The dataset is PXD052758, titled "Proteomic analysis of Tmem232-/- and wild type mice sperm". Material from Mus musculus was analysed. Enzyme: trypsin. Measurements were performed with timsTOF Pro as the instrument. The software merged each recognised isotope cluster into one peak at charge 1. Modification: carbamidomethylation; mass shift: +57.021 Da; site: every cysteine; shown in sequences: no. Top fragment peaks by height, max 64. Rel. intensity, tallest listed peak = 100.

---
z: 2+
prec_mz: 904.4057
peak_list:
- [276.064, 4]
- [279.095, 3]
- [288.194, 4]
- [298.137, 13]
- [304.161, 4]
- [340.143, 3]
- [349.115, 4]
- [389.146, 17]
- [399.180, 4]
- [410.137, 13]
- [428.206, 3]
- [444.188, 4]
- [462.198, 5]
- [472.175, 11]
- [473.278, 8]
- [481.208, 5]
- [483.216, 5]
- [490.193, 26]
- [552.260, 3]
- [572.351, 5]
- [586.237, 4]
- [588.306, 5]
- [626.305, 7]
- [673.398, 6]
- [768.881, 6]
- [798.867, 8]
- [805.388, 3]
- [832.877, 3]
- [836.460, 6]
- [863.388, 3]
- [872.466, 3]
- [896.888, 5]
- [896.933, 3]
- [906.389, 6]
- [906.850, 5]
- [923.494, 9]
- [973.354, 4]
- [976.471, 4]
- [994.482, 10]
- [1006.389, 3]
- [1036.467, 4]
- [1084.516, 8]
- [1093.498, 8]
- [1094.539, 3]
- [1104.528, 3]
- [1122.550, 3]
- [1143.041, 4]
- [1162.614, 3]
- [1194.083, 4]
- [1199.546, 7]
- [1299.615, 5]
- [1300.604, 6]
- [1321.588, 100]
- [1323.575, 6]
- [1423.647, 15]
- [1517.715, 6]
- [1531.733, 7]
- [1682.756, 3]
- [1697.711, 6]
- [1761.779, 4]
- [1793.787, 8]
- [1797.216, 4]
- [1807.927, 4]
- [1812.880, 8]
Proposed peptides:
1. YDMVTDCSYTVAQVR: 90%
PTMs: only the fixed ones | Molecular formula: C76H118N20O27S2 | Calculated monoisotopic mass: 1806.7917 Da | Source protein: Olfactomedin-like protein 3 (Olfml3, Q8BK62) | Location: 129-143 | Observed mass: 1806.797 Da
Marked peaks:
ion	m/z
y4	473.278
y5	572.351
y6	673.398
y7	836.460
y8	923.494
b2	279.095
b3	410.137